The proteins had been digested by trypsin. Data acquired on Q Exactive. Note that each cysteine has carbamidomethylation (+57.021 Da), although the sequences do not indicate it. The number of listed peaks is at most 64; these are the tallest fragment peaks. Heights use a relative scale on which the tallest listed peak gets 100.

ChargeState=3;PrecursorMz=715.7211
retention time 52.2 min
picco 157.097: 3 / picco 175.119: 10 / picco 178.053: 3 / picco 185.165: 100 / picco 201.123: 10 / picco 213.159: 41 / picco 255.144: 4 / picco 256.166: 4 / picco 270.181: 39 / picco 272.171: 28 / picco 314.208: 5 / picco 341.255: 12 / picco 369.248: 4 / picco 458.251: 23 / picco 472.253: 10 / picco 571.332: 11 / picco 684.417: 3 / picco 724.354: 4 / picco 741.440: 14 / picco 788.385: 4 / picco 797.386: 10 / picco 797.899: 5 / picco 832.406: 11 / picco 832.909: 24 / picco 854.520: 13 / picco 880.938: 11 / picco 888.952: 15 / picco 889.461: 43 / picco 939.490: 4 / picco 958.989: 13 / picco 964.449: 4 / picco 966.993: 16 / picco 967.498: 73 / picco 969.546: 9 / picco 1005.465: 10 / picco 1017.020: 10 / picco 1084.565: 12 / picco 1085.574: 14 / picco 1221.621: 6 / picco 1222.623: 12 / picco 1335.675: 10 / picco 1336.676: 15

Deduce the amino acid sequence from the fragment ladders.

The uncharged mass of the precursor at m/z 715.7211 (3+) is 2144.141 Da.

The y series is read from the C-terminus and starts from water plus a proton (19.018):
y1 175.119: +156.101 = R
y2 272.171: +97.052 = P
y3 458.251: +186.080 = W
y4 571.332: +113.081 = L/I
y5 684.417: +113.085 = L/I
y6 741.440: +57.023 = G
y7 854.520: +113.080 = L/I
y8 969.546: +115.026 = D
y9 1084.565: +115.019 = D
y10 1221.621: +137.056 = H
y11 1335.675: +114.054 = N
Step from the last y ion to MH+: 809.47 = a gap, not read here

In the b series, reading runs from the N-terminus and begins at a proton (1.007):
b2 213.159: +212.152 = possibly L/I + V
b3 270.181: +57.022 = G
b4 369.248: +99.067 = V

Given the precursor mass, the b ion at 369.248 and the y ion at 1335.675 break bonds that are 441.23 apart: a gap, not read here

The steps fix {212.152}GV{441.23}NHDDLGLLWPR, where a mass stands for residues that they leave open. L = Leu or Ile.

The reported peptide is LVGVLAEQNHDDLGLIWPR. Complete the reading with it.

Gap 212.152 -> LV (212.152)
Gap 441.23 -> LAEQ (441.222)
The peptide's calculated mass is 2144.138 Da.

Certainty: firm
Ion assignments: [(157.097, "VG internal"), (175.119, "y1"), (185.165, "a2"), (213.159, "b2"), (255.144, "y2-17"), (256.166, "VGV internal"), (270.181, "b3"), (272.171, "y2"), (341.255, "a4"), (369.248, "b4"), (458.251, "y3"), (571.332, "y4"), (684.417, "y5"), (741.440, "y6"), (788.385, "y13-17^2"), (832.406, "y14^2"), (854.520, "y7"), (888.952, "y15^2"), (966.993, "y17^2"), (969.546, "y8"), (1084.565, "y9"), (1085.574, "y9 13C"), (1221.621, "y10"), (1335.675, "y11"), (1336.676, "y11 13C")]